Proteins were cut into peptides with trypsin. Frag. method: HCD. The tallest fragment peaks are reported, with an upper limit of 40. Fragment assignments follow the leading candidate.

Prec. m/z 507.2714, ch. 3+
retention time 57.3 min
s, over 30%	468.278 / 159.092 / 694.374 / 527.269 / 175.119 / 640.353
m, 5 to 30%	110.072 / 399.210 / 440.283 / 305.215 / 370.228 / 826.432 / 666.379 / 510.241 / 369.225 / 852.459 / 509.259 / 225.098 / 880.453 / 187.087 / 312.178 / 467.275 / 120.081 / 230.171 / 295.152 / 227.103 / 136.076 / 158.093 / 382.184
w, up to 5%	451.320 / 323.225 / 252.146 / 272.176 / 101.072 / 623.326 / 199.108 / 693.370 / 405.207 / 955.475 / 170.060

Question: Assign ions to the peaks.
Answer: [(175.119, "y1 +R"), (312.178, "y2 +H"), (399.210, "y3 +S"), (527.269, "y4 +Q"), (640.353, "y5 +L"), (826.432, "y6 +W"), (955.475, "y7 +E"), (468.278, "b1 +(tmtpro)-Y"), (694.374, "b3 +PE"), (880.453, "b4 +W"), (158.093, "y1-NH3"), (295.152, "y2-NH3"), (382.184, "y3-NH3"), (509.259, "y4-H2O"), (510.241, "y4-NH3"), (623.326, "y5-NH3"), (405.207, "y6-NH3²⁺"), (440.283, "a1"), (666.379, "a3"), (852.459, "a4"), (199.108, "PE-CO internal"), (225.098, "SH internal"), (227.103, "PE internal"), (101.072, "imm(Q)"), (110.072, "imm(H)"), (136.076, "imm(Y)"), (159.092, "imm(W)"), (305.215, "cleaved tag")]

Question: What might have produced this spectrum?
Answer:
1. (tmtpro)-YPEWLQSHR	0.99

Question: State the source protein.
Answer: Peroxisomal biogenesis factor 19 (PEX19, P40855, Homo sapiens), residues 199 to 207.

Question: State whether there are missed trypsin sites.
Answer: Missed cleavages: none.

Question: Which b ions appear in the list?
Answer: b1, b3 and b4.

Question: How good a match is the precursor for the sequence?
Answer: Calculation gives m/z 507.2707, hence an error of +1.3 ppm.